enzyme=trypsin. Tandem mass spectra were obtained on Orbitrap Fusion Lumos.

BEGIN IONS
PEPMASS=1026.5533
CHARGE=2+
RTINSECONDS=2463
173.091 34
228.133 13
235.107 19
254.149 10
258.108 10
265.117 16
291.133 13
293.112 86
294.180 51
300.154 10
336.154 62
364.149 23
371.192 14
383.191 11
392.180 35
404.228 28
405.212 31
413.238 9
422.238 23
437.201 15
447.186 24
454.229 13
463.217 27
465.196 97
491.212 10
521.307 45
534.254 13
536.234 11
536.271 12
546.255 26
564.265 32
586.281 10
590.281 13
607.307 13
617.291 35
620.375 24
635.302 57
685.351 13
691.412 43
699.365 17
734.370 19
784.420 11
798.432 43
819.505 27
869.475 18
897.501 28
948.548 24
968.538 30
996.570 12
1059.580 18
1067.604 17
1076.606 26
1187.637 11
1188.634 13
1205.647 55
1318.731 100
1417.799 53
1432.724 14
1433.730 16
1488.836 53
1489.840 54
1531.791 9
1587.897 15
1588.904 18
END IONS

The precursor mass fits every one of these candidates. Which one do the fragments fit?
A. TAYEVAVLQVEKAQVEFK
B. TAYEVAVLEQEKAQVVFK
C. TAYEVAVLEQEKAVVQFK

Answer C: TAYEVAVLEQEKAVVQFK.

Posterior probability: 0.99
Labelled peaks: y2 at 294.180, y3 at 422.238, y4 at 521.307, y5 at 620.375, y6 at 691.412, y7 at 819.505, y8 at 948.548, y9 at 1076.606, y10 at 1205.647, y11 at 1318.731, y12 at 1417.799, y13 at 1488.836, y14 at 1587.897, b2 at 173.091, b3 at 336.154, b4 at 465.196, b5 at 564.265, b6 at 635.302, b7 at 734.370, b13 at 1432.724, b14 at 1531.791, y3-H2O at 404.228, y3-NH3 at 405.212, y9-NH3 at 1059.580, y10-H2O at 1187.637, b4-H2O at 447.186, b5-H2O at 546.255, b6-H2O at 617.291, a4 at 437.201, a5 at 536.271, a6 at 607.307, int. VQ at 228.133, int. AY at 235.107, int. EQ at 258.108, int. YE-CO at 265.117, int. YE at 293.112, int. EVA at 300.154, int. AYE at 364.149, int. LEQ at 371.192, int. YEV at 392.180, int. AVLE at 413.238, int. AYEV at 463.217, y10-H2O iso1 at 1188.634, b13 iso1 at 1433.730, y13 iso1 at 1489.840, y14 iso1 at 1588.904